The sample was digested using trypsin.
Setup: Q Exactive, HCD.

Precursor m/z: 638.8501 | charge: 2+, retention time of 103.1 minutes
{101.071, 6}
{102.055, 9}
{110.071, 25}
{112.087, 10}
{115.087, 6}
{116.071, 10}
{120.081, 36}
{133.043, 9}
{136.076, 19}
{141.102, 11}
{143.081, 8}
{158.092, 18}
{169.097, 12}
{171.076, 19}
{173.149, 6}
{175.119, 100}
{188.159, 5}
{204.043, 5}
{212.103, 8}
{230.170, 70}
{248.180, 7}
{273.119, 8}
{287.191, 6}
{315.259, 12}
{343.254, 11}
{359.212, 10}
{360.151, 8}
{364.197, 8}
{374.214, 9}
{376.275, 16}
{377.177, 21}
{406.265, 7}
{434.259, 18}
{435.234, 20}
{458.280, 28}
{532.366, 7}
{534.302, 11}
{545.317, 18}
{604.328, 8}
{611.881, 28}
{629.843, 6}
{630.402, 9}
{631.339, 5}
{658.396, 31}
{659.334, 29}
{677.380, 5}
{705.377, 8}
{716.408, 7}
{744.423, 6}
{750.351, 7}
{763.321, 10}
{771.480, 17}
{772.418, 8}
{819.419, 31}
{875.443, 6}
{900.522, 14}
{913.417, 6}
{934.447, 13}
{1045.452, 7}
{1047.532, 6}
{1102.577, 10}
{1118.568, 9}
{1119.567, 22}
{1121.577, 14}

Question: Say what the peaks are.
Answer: 102.055 -> imm(E), 112.087 -> imm(R-NH3), 158.092 -> y1-NH3, 175.119 -> y1, 230.170 -> whole tag, 273.119 -> y2-NH3, 315.259 -> a1, 343.254 -> b1, 360.151 -> y3-NH3, 377.177 -> y3, 458.280 -> b2, 545.317 -> b3, 629.843 -> parent-H2O++, 630.402 -> a4, 658.396 -> b4, 771.480 -> b5, 819.419 -> y7, 900.522 -> b6, 934.447 -> y8, 1102.577 -> b8

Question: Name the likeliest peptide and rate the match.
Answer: [+229.1629]-IDSLLESDR (high)

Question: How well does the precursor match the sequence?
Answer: Theory gives m/z 638.8509; the error is then -1.3 ppm.